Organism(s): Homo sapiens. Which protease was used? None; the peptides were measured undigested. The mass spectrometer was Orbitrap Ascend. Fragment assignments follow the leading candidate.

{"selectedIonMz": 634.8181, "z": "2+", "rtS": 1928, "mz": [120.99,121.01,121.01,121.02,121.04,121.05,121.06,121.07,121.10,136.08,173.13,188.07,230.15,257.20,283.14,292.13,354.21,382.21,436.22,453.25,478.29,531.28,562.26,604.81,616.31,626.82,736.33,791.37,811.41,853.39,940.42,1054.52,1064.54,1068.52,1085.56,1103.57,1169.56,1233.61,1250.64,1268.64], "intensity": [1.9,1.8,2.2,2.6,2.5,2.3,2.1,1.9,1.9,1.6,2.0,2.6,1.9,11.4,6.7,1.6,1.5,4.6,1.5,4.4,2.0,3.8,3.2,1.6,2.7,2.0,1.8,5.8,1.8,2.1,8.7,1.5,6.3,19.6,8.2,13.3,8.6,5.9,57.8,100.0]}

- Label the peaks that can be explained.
  562.26 is y(4) | 853.39 is y(6) +YQ | 940.42 is y(7) +S | 1068.52 is y(8) +K | 1169.56 is y(9) +T | 1064.54 is b(9) | 173.13 is a(2) | 136.08 is immonium Y

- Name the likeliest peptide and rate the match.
  VTKSYQKNDW (confident)

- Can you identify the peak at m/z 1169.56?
  The m/z 1169.56 peak is y(9), meaning the last 9 residues (TKSYQKNDW), charge 1+.

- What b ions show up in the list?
  b9.